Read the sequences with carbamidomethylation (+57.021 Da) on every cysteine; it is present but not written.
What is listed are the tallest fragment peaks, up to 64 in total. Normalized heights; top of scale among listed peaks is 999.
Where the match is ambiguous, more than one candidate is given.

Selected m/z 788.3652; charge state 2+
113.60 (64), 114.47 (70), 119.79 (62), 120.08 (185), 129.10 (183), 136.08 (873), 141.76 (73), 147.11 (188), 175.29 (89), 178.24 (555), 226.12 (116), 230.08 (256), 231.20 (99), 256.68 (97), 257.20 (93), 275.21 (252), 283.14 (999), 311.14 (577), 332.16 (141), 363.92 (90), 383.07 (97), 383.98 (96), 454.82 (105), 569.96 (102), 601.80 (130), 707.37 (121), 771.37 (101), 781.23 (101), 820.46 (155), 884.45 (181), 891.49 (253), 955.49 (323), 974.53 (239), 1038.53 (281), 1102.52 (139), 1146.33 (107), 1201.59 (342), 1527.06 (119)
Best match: YFYM(ox)ALM(ox)AYDKK (confidence 0.99)
Modified residues: oxidation on M4 and oxidation on M7
Elemental formula: C74H106N14O20S2
Calculated monoisotopic mass: 1574.7149 Da
Bonds covered: 7 of 11
Source protein: Nuclease (nucD, A0A140JTF3)
Residues the ladder does not order: Y1-F2, M7-D10
Annotated peaks: 120.08 = imm F, 129.10 = y1-H2O+, 136.08 = imm Y, 147.11 = y1+, 257.20 = y2-H2O+, 275.21 = y2+, 283.14 = a2+, 311.14 = b2+, 332.16 = M(ox)AL internal, 707.37 = y6-CH4SO+, 771.37 = y6+, 820.46 = y7-CH4SO+, 884.45 = y7+, 891.49 = y8-CH4SO+, 955.49 = y8+, 1038.53 = y9-CH4SO+, 1102.52 = y9+, 1201.59 = y10-CH4SO+

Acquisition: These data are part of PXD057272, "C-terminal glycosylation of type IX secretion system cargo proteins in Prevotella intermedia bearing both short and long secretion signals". The sample originates from Prevotella intermedia ATCC 25611 = DSM 20706. Sample conditions: strain: ATCC 25611; medium: brain-heart infusion and tryptic soy broth with hemin, vitamin K and cysteine; time: 24 h growth. Proteins were subjected to digestion with trypsin. Note that the instrument was Orbitrap Fusion Lumos.